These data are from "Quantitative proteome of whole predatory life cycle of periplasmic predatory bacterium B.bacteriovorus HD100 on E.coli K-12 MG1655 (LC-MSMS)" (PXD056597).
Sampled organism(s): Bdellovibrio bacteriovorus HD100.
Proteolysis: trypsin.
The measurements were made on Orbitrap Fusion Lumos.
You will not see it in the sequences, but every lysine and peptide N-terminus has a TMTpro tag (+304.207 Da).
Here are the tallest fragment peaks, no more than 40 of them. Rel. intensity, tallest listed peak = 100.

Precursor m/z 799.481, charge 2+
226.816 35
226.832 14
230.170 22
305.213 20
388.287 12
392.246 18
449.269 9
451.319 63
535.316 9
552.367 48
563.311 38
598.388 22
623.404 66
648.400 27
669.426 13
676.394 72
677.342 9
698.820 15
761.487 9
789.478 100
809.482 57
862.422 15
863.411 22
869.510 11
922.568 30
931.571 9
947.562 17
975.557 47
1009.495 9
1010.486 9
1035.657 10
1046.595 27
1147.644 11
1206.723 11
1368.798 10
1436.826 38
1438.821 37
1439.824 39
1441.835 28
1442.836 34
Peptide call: SGNLLWATK
Assignment confidence: 99%
Mods: only the fixed ones | Elemental formula: C61[13C]14H122N14[15N]4O19 | Intensity explained: 63% | Bond coverage: 8 of 8 | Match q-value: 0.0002 | From protein: Nitroreductase family protein (Bd2149, Q6ML69) | Residues: 174-182 | Order not fixed by the main ion series: none
Interpreted peaks: y1 at 451.32, y2 at 552.37, y3 at 623.40, y4 at 809.48, y5 at 922.57, y6 at 1035.66, y8 at 1206.72, b1 at 392.25, b2 at 449.27, b3 at 563.31, b4 at 676.39, b5 at 789.48, b6 at 975.56, b7 at 1046.60, b8 at 1147.64, a3 at 535.32, a4 at 648.40, a5 at 761.49, a6 at 947.56, tag ion at 305.21